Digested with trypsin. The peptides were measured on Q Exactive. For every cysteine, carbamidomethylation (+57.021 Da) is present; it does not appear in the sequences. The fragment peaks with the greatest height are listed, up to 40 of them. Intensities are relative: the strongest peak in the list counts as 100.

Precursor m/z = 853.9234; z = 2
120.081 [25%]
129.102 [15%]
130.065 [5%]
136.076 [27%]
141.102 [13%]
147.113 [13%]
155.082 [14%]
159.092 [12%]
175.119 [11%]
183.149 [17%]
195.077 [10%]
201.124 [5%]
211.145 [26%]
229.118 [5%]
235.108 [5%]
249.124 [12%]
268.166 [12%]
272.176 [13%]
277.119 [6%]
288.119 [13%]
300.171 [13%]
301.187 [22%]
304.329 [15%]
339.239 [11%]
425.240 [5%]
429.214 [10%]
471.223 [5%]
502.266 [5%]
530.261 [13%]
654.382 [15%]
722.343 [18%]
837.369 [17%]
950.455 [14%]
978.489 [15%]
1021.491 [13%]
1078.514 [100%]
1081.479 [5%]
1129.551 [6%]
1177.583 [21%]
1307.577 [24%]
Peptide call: DFGPLVGAIDQGTSSSR (very likely, 90%)
Calculated mass: 1705.8271 Da
Precursor error: +3.0 ppm
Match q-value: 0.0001
Observed mass: 1705.832 Da
Order taken from the database: D1-L5, Q11-S16
Fragment ions: 175.119 is y1, 722.343 is y7, 837.369 is y8, 950.455 is y9, 1021.491 is y10, 1078.514 is y11, 1177.583 is y12, 530.261 is b5, 235.108 is a2, 502.266 is a5, 268.166 is internal-GPL, 120.081 is immonium F